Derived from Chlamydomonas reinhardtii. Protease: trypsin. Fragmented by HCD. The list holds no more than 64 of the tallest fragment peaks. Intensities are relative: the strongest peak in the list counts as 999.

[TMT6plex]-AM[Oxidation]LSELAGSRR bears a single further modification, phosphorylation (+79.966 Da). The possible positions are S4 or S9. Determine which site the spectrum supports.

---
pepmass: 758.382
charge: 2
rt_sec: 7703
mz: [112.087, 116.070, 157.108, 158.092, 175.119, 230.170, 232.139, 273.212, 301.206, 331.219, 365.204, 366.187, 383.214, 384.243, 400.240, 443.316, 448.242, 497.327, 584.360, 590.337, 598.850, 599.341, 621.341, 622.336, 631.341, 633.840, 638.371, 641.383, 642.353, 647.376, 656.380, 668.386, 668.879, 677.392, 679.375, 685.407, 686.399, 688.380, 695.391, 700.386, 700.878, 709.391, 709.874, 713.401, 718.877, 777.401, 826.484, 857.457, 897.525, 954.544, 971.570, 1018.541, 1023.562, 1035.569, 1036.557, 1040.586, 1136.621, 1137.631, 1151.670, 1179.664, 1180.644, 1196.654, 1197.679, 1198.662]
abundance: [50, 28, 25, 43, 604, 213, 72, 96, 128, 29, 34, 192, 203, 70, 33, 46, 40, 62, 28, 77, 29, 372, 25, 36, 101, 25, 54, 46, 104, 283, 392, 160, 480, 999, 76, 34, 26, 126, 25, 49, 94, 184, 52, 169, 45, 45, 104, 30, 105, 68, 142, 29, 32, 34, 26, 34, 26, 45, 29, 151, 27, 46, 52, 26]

A fit to b5 at 777.401 and b8 at 1018.541 is obtained with S9 and not with S4. So it is S9: [TMT6plex]-AM[Oxidation]LSELAGS[Phospho]RR.

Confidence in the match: confident
Identified fragments:
112.087 → imm. R-NH3
157.108 → y1-H2O
158.092 → y1-NH3
175.119 → y1
230.170 → cleaved tag
273.212 → a1
301.206 → b1
331.219 → y2
384.243 → b2-CH4SO
400.240 → y3-H3PO4
448.242 → b2
497.327 → b3-CH4SO
584.360 → b4-CH4SO
622.336 → b10-H3PO4²⁺
641.383 → y6-H3PO4
709.391 → parent-H3PO4²⁺
713.401 → b5-CH4SO
777.401 → b5
826.484 → b6-CH4SO
857.457 → y8-H3PO4
897.525 → b7-CH4SO
954.544 → b8-CH4SO
1018.541 → b8